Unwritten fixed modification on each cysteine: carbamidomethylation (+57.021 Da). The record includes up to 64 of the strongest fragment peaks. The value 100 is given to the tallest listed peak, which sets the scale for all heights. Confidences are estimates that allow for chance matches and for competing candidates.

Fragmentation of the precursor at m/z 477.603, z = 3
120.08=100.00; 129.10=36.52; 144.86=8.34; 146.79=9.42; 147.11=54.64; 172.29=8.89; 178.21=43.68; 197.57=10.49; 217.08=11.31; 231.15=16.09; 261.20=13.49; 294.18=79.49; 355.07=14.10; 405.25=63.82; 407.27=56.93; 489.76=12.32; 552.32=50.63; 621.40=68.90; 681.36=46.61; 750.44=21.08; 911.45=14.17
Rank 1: KYIFEETLLFK, 0.99
PTMs: none | Chemical formula: C71H107N13O18 | Matched intensity: 80% | Bond coverage: 8 of 10 | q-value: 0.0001 | Precursor neutral mass: 1429.787 Da
Peak annotations:
- 120.08: F immonium
- 129.10: y1-H2O
- 147.11: y1
- 294.18: y2
- 405.25: b3
- 407.27: y3
- 552.32: b4
- 621.40: y5
- 681.36: b5
- 750.44: y6
- 911.45: b7

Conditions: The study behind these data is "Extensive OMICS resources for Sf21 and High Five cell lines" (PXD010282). The study's record names Spodoptera frugiperda and Trichoplusia ni. Sample details: strain: High Five; material: cells; extract: tryptic peptides, high pH reversed-phase prefractionated; method: MaxQuant Andromeda peak list, HCD FTMS. Digest: trypsin. Multiply charged fragments may be listed at their singly charged m/z, since the data were charge-deconvoluted.